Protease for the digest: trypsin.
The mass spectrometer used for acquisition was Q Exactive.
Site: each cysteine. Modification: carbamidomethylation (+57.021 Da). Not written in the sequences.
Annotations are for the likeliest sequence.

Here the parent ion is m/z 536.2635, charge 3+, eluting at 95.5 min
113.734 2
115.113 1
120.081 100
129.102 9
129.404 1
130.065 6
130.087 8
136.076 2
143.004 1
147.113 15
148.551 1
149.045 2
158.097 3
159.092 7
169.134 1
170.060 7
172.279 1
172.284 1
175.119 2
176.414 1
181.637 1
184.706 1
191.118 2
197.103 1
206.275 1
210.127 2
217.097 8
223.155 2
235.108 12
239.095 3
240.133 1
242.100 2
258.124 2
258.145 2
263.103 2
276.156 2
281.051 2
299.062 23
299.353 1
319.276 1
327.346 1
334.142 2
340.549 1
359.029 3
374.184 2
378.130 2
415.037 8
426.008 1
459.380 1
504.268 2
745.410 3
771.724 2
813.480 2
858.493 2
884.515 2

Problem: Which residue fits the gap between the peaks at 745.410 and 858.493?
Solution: Delta = 113.083; match: leucine or isoleucine (L/I) (residue mass 113.084).

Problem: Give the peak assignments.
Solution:
120.081 immonium F
129.102 y1-H2O
130.087 y1-NH3
147.113 y1
235.108 a2
258.145 y2-H2O
263.103 b2
276.156 y2
378.130 b3
504.268 y4
745.410 y6
858.493 y7

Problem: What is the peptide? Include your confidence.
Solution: FDDFSHLLQDLEK (0.99)

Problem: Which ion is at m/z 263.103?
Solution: What appears at m/z 263.103 is b2, namely the first 2 residues (FD), charge 1+.

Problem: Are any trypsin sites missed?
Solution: Zero missed sites.

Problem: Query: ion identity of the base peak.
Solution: m/z 120.081 is immonium F: the immonium ion of phenylalanine.

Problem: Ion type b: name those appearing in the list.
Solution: b2 and b3.